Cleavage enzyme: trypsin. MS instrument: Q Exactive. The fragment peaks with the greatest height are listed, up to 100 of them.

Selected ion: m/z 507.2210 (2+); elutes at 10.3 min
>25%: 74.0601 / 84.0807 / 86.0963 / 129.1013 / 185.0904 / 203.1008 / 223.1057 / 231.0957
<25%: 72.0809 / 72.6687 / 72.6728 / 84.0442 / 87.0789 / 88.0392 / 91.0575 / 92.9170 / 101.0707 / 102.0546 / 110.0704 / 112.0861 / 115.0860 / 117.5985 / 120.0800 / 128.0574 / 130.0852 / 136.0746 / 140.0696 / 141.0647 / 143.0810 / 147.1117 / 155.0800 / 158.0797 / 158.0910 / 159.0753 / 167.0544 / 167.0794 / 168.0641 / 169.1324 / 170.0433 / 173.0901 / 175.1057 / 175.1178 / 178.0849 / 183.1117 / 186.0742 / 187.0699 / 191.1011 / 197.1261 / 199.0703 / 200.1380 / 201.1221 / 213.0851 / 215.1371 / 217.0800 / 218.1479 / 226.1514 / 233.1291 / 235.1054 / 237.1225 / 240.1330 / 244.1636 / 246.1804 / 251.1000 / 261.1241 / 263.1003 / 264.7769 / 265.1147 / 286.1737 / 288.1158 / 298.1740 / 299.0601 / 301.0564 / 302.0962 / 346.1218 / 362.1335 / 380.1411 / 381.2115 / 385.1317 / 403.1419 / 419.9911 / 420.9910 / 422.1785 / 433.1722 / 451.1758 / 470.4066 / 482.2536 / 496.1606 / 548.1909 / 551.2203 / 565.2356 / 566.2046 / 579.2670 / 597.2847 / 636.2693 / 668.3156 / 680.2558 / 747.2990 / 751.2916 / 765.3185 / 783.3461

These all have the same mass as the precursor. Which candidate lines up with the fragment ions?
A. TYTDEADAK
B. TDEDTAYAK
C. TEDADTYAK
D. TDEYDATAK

C

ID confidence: near certain, 99%
Matched peaks:
* 203.10 = a2
* 74.06 = a1
* 129.10 = y1-H2O
* 84.08 = immonium K-NH3
* 231.10 = b2
* 147.11 = y1
* 783.35 = y7
* 218.15 = y2
* 136.07 = immonium Y
* 84.04 = immonium E-H2O
* 130.09 = y1-NH3
* 102.05 = immonium E
* 482.25 = y4
* 403.14 = DADT internal
* 381.21 = y3
* 668.32 = y6
* 302.10 = DAD internal
* 213.09 = b2-H2O
* 346.12 = b3
* 380.14 = DTY internal
* 200.14 = y2-H2O
* 597.28 = y5
* 201.12 = y2-NH3
* 288.12 = ADT internal
* 88.04 = immonium D
* 579.27 = y5-H2O
* 451.18 = ADTY internal
* 362.13 = DTY-H2O internal